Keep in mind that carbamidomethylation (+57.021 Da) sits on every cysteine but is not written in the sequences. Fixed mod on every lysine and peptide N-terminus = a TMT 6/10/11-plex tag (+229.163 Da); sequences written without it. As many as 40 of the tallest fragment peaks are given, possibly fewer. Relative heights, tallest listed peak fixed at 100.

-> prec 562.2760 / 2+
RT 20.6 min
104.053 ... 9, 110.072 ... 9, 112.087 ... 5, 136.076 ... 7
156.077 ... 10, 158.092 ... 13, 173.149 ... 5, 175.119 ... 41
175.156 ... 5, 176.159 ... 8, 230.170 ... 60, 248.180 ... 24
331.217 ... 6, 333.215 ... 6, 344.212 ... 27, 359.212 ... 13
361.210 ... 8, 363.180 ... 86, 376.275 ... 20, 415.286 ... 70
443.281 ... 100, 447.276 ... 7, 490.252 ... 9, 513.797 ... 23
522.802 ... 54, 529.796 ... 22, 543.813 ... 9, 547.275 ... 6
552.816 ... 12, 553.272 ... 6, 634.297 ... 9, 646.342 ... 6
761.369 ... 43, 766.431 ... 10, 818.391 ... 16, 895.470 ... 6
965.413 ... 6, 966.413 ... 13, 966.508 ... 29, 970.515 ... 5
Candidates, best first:
1. MEGVDGMR, 99%
Precursor mass error: +0.9 ppm | Intensity explained: 39% | Source protein: Response regulator (DQK91_17815, A0A6P1ZD90) | Residues: 61-68 | Measured neutral mass: 1122.537 Da | Order taken from the database: none
Fragment ions:
104.053 ... 9 immonium M, 110.072 ... 9 unassigned, 112.087 ... 5 immonium R-NH3, 136.076 ... 7 unassigned
156.077 ... 10 unassigned, 158.092 ... 13 y1-NH3, 173.149 ... 5 unassigned, 175.119 ... 41 y1
175.156 ... 5 unassigned, 176.159 ... 8 unassigned, 230.170 ... 60 cleaved tag, 248.180 ... 24 unassigned
331.217 ... 6 unassigned, 333.215 ... 6 a1, 344.212 ... 27 unassigned, 359.212 ... 13 unassigned
361.210 ... 8 b1, 363.180 ... 86 y3, 376.275 ... 20 unassigned, 415.286 ... 70 unassigned
443.281 ... 100 unassigned, 447.276 ... 7 unassigned, 490.252 ... 9 b2, 513.797 ... 23 unassigned
522.802 ... 54 unassigned, 529.796 ... 22 unassigned, 543.813 ... 9 unassigned, 547.275 ... 6 b3
552.816 ... 12 unassigned, 553.272 ... 6 precursor-H2O++, 634.297 ... 9 y6, 646.342 ... 6 b4
761.369 ... 43 b5, 766.431 ... 10 unassigned, 818.391 ... 16 b6, 895.470 ... 6 unassigned
965.413 ... 6 unassigned, 966.413 ... 13 unassigned, 966.508 ... 29 unassigned, 970.515 ... 5 unassigned

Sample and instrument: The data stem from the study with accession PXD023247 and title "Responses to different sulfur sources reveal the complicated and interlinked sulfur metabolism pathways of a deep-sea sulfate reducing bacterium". Sampled organism(s): Oceanidesulfovibrio marinus. Sample details: run type: fraction series; strain: CS1; material: cells. Proteins were subjected to digestion with trypsin. Recorded with HCD fragmentation (instrument: Q Exactive Plus).